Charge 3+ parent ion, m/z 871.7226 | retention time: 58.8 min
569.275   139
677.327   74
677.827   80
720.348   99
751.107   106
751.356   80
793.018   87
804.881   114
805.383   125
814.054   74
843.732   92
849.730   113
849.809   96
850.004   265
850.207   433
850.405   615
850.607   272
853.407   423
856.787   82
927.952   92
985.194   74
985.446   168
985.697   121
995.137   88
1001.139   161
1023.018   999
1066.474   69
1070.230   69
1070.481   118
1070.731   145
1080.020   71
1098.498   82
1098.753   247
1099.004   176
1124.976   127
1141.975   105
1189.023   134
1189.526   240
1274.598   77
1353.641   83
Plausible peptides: unknown

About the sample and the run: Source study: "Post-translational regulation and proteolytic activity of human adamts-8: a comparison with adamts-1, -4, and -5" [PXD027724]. Taxonomy: Homo sapiens. The sample: material: recombinant osteopontin in vitro digest; treatment: ADAMTS8 digestion. The protease used was trypsin. Setup: Orbitrap Fusion Lumos, CID.